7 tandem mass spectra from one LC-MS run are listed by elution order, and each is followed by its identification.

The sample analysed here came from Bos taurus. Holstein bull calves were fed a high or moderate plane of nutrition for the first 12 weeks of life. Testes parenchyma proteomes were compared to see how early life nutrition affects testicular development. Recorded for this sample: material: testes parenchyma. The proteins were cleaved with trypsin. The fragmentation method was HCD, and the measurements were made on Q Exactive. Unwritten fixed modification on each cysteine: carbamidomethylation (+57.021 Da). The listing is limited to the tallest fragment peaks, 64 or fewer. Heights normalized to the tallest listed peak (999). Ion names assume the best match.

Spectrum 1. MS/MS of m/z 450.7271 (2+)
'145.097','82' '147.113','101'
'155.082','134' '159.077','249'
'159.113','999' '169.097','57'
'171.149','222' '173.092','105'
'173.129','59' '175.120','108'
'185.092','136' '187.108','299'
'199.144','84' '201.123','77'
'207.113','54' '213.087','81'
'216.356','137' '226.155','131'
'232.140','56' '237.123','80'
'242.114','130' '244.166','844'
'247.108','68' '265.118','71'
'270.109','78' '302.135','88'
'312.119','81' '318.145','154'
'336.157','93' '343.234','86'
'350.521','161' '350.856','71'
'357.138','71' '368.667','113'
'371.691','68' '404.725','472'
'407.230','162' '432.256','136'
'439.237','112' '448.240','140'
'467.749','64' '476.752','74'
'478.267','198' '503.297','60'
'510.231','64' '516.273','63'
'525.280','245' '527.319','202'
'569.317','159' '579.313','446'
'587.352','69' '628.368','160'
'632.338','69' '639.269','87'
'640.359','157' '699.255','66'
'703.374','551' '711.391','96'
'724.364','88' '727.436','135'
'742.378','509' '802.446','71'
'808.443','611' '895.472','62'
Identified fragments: 244.166 y2, 742.378 y6, 579.313 y5, 159.077 b2, 478.267 y4, 407.230 y3, 318.145 internal AYT-H2O, 226.155 y2-H2O, 147.113 y1, 336.157 internal AYT, 724.364 y6-H2O, 371.691 y6++
Top hit: SAYTAYPK
Probability correct: 99%
Neutral mass: 899.440 Da | Stretches of unproven order: S1-A2
Likely also present: SVDPGSPAAHSGLR (3+, m/z 450.90): 175.120 y1, 187.108 b2, 302.135 b3, 432.256 y4, 569.317 y5, 711.391 y7, 808.443 y8, 895.472 y9

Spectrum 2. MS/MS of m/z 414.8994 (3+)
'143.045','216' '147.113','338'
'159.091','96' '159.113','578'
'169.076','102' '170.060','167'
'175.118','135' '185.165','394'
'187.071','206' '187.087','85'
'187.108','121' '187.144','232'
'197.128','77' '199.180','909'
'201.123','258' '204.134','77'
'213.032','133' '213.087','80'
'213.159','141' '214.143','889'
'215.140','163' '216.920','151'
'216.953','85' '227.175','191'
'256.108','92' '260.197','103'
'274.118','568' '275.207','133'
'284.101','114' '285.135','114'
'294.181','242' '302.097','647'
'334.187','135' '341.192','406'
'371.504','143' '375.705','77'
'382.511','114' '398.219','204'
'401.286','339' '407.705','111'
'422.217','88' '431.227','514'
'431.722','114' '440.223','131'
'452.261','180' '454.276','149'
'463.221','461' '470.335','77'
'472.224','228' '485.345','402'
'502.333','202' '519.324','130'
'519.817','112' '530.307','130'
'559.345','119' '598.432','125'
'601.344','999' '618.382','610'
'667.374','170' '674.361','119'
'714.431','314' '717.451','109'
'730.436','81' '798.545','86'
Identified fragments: 147.113 y1, 201.123 b2, 452.261 y4, 674.361 b6-H2O
Top hit: ISNYLTVPAHK
Probability correct: 90%
Neutral mass: 1241.676 Da | Stretches of unproven order: I1-S2, N3-V7, P8-H10

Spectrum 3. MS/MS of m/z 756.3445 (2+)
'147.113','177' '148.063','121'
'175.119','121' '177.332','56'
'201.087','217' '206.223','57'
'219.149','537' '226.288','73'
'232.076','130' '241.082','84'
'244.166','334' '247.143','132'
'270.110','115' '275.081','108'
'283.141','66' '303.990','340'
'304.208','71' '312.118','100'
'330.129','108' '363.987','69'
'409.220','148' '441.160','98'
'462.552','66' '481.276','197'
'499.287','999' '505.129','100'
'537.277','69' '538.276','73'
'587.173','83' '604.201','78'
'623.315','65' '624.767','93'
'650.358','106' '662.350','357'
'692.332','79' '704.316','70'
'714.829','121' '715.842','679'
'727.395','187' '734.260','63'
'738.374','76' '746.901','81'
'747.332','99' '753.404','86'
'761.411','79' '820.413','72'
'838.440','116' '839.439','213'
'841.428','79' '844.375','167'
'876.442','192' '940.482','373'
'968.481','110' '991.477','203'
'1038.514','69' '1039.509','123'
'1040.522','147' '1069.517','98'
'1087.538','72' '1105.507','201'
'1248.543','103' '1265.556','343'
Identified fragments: 499.287 y5, 219.149 a2, 662.350 y6, 1265.556 y11, 244.166 y2, 991.477 y9, 1105.507 y10, 481.276 y5-H2O, 876.442 y8, 147.113 y1, 247.143 b2, 330.129 internal DDV, 275.081 internal CN, 1248.543 y11-NH3, 747.332 parent-H2O++, 624.767 y11-NH3++, 761.411 y7
Top hit: FVCNDDVYPGTPK
Probability correct: 99%
Neutral mass: 1510.674 Da | Stretches of unproven order: F1-V2, P9-T11

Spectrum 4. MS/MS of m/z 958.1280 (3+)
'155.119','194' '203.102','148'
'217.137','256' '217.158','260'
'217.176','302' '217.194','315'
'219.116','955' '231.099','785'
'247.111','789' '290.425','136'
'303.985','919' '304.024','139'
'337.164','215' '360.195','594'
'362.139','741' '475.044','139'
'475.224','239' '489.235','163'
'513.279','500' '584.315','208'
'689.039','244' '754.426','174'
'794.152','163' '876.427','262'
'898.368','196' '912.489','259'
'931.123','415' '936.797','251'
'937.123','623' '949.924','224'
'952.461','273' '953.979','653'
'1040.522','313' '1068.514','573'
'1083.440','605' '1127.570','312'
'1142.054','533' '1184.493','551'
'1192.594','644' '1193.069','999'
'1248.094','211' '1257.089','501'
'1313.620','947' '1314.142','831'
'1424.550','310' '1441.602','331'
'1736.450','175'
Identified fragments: 219.116 a2, 1313.620 y27++, 247.111 b2, 231.099 internal ET, 953.979 y20++, 360.195 b3, 1068.514 y23++, 1142.054 y24++, 1257.089 y26++, 513.279 y5, 1127.570 y12, 952.461 parent-NH3+++, 912.489 y10, 936.797 parent-CH4SO+++, 1248.094 y26-H2O++, 584.315 y6, 754.426 y8, 489.235 b4, 203.102 internal ET-CO
Top hit: M(ox)VLETFGGDGHARGDSVSQGTGLAPGSPR
Probability correct: 90%
Neutral mass: 2871.362 Da | Stretches of unproven order: M1-V2, G7-D9, G10-V17, S18-Q19, G20-T21, G22-L23, P25-R29

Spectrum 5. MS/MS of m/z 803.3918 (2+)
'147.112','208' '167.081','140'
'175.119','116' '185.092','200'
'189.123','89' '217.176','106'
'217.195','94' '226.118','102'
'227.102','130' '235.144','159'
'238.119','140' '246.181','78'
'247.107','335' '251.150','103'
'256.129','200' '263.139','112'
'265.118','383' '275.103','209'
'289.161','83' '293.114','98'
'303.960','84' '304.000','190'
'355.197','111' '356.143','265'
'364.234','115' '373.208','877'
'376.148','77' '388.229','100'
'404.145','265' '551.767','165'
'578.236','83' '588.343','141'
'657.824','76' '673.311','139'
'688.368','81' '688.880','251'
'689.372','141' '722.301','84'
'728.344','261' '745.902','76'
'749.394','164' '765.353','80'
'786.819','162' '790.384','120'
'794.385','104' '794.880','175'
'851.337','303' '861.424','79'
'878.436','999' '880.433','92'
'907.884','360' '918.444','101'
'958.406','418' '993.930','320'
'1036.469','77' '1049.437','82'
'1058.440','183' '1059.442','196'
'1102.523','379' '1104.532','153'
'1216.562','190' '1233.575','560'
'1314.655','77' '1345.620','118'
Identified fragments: 878.436 b8, 373.208 y4, 1233.575 b11, 356.143 internal EPE, 728.344 y7, 256.129 internal PSA, 794.880 parent-NH3++, 749.394 b7, 1104.532 b10, 238.119 internal PSA-H2O, 364.234 b3, 355.197 y4-H2O, 794.385 parent-H2O++, 251.150 b2, 189.123 y2
Top hit: LHLAENAEPEEPSAV
Probability correct: 99%
Neutral mass: 1604.769 Da | Stretches of unproven order: L1-H2, A4-A7, P9-E10, P12-S13, A14-V15

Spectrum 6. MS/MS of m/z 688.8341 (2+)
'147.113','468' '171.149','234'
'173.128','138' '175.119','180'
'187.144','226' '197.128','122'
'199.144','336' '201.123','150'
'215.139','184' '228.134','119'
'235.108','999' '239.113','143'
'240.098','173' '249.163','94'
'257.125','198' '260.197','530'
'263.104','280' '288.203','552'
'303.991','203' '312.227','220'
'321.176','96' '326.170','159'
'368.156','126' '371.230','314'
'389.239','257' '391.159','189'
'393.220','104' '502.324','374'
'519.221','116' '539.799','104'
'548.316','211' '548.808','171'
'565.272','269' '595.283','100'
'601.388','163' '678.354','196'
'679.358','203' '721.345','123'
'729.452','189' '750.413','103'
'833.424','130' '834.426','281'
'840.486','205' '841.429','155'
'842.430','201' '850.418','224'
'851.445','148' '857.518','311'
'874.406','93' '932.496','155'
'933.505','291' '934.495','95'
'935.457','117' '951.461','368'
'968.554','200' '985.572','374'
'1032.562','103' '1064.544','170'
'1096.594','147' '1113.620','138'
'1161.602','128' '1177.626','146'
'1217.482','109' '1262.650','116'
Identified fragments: 288.203 y2, 834.426 y7-NH3, 175.119 y1, 750.413 y6
Top hit: SWDHTYALDIR
Probability correct: 90%
Neutral mass: 1375.654 Da | Stretches of unproven order: S1-T5, Y6-D9

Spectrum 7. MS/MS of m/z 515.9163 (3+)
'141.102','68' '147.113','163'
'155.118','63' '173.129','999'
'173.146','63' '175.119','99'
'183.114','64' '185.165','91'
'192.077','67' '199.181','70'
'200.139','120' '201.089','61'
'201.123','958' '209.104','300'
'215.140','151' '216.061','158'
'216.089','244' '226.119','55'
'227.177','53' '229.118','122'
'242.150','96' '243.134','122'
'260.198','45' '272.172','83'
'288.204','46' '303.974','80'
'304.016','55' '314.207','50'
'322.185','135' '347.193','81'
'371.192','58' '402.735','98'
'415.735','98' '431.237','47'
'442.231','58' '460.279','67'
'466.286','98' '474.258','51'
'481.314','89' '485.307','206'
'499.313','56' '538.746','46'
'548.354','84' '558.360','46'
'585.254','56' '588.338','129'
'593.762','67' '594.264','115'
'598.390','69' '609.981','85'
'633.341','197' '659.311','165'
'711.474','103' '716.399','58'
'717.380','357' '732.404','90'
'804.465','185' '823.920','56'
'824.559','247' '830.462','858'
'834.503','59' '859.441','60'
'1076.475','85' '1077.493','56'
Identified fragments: 201.123 a2, 659.311 y10++, 147.113 y1, 229.118 b2, 594.264 y9-NH3++, 1076.475 y8, 593.762 y9-H2O++, 314.207 a3, 431.237 y3, 538.746 y8++
Top hit: DILQDYTHEFHK
Probability correct: 90%
Neutral mass: 1544.727 Da | Stretches of unproven order: D1-I2, L3-Q4, D5-E9, F10-H11
Likely also present: AHLLLPQLK (2+, m/z 516.83): 209.104 b2, 260.198 y2, 322.185 b3, 485.307 y4, 548.354 b5, 598.390 y5, 711.474 y6, 824.559 y7